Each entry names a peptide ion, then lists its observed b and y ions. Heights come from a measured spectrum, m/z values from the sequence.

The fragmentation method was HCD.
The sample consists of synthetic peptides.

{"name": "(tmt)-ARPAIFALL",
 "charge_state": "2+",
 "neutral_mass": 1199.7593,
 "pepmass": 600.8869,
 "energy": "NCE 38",
 "peakList": [[132.10,6,"y1"],[245.19,16,"y2"],[313.20,5,"b4^2"],[369.74,8,"b5^2"],[443.28,45,"b6^2"],[457.31,5,"b2"],[478.80,100,"b7^2"],[535.34,46,"b8^2"],[625.40,2,"b4"],[738.48,6,"b5"],[885.55,9,"b6"],[956.59,20,"b7"],[1069.67,3,"b8"]]}

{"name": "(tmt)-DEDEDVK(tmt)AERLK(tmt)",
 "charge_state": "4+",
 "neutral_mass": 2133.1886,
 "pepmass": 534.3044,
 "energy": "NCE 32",
 "peakList": [[323.23,10,"y3^2"],[345.20,2,"b1"],[376.28,10,"y1"],[434.63,100,"y7^3"],[472.97,14,"y8^3"],[474.24,3,"b2"],[489.36,5,"y2"],[515.98,61,"y9^3"],[549.29,13,"b10^3"],[554.33,9,"y10^3"],[586.98,3,"b11^3"],[589.27,22,"b3"],[597.34,4,"y11^3"],[645.33,7,"b7^2"],[680.85,4,"b8^2"],[718.31,3,"b4"],[745.37,5,"b9^2"],[833.34,23,"b5"]]}

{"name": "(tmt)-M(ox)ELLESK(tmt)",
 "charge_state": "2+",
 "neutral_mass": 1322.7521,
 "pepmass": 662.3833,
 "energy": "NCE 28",
 "peakList": [[376.28,46,"y1"],[377.21,20,"b1"],[463.31,100,"y2"],[506.25,27,"b2"],[592.35,79,"y3"],[619.33,20,"b3"],[705.43,70,"y4"],[732.42,15,"b4"],[818.52,63,"y5"],[861.46,19,"b5"],[947.56,63,"y6"]]}

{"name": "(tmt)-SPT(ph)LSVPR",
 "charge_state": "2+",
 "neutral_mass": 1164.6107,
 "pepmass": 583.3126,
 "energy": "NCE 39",
 "peakList": [[175.12,58,"y1"],[272.17,67,"y2"],[317.20,100,"b1"],[371.24,22,"y3"],[414.26,3,"b2"],[458.27,24,"y4"],[571.36,37,"y5"]]}

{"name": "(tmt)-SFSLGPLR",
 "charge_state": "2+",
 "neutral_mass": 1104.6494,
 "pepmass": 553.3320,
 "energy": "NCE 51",
 "peakList": [[175.12,82,"y1"],[288.20,4,"y2"],[317.20,45,"b1"],[385.26,8,"y3"],[442.28,13,"y4"],[464.27,45,"b2"],[551.30,100,"b3"],[555.36,6,"y5"],[642.39,7,"y6"],[664.39,24,"b4"],[721.41,39,"b5"],[789.46,4,"y7"]]}

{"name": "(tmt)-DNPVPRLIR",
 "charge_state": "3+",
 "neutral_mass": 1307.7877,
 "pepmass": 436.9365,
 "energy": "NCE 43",
 "peakList": [[175.12,22,"y1"],[288.20,2,"y2"],[327.72,5,"y5^2"],[345.20,20,"b1"],[401.29,5,"y3"],[425.78,7,"y7^2"],[454.76,5,"b6^2"],[459.24,100,"b2"],[482.81,12,"y8^2"],[556.29,3,"b3"],[654.44,3,"y5"],[655.36,2,"b4"]]}

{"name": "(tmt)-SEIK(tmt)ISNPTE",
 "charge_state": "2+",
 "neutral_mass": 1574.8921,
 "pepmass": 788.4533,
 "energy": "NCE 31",
 "peakList": [[249.11,7,"y2"],[317.20,7,"b1"],[346.16,26,"y3"],[446.24,11,"b2"],[460.20,6,"y4"],[515.34,20,"b5^2"],[558.86,19,"b6^2"],[615.88,100,"b7^2"],[664.40,12,"b8^2"],[714.93,28,"b9^2"],[916.59,12,"b4"],[1017.58,12,"y7"],[1029.67,11,"b5"],[1116.70,11,"b6"],[1130.66,8,"y8"],[1230.75,30,"b7"]]}

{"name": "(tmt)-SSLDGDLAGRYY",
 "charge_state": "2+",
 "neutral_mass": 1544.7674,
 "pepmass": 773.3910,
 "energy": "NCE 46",
 "peakList": [[182.08,8,"y1"],[317.20,24,"b1"],[345.14,15,"y2"],[404.23,30,"b2"],[501.25,4,"y3"],[517.32,18,"b3"],[558.27,7,"y4"],[629.30,6,"y5"],[632.35,39,"b4"],[689.37,10,"b5"],[742.39,37,"y6"],[804.39,100,"b6"],[914.44,19,"y8"],[917.48,7,"b7"],[988.51,3,"b8"],[1029.46,2,"y9"],[1045.54,2,"b9"]]}

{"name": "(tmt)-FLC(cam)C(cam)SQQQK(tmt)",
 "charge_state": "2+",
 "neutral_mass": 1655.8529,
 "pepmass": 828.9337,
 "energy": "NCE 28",
 "peakList": [[376.28,94,"y1"],[377.24,100,"b1"],[490.32,81,"b2"],[504.33,53,"y2"],[632.39,39,"y3"],[650.35,41,"b3"],[810.38,36,"b4"],[847.48,35,"y5"],[897.42,26,"b5"],[1007.51,59,"y6"],[1025.47,29,"b6"],[1153.53,33,"b7"],[1167.54,66,"y7"],[1280.63,82,"y8"],[1281.59,44,"b8"]]}

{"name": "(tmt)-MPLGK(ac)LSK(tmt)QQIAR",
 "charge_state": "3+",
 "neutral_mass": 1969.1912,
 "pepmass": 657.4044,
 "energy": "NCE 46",
 "peakList": [[175.12,71,"y1"],[246.16,16,"y2"],[361.21,100,"b1"],[399.74,1,"b5^2"],[458.26,9,"b2"],[486.81,1,"y6^2"],[487.30,13,"y4"],[530.33,1,"y7^2"],[571.35,11,"b3"],[586.87,4,"y8^2"],[615.36,10,"y5"],[628.37,11,"b4"],[671.92,2,"y9^2"],[678.43,4,"b8^2"],[700.43,6,"y10^2"],[742.46,4,"b9^2"],[756.97,3,"y11^2"],[798.47,15,"b5"],[805.50,11,"y12^2"],[911.56,3,"b6"],[972.62,2,"y6"],[998.59,4,"b7"],[1059.65,8,"y7"],[1172.73,4,"y8"],[1342.84,2,"y9"],[1399.86,6,"y10"],[1512.94,3,"y11"]]}

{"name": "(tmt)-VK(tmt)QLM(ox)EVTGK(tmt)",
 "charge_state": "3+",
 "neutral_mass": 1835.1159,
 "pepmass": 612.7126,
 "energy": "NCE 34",
 "peakList": [[329.24,17,"b1"],[343.75,17,"b2^2"],[376.28,17,"y1"],[407.78,50,"b3^2"],[433.30,50,"y2"],[464.32,67,"b4^2"],[534.34,100,"y3"],[537.84,33,"b5^2"],[602.36,67,"b6^2"],[633.41,42,"y4"],[651.90,33,"b7^2"],[702.42,8,"b8^2"],[762.46,25,"y5"]]}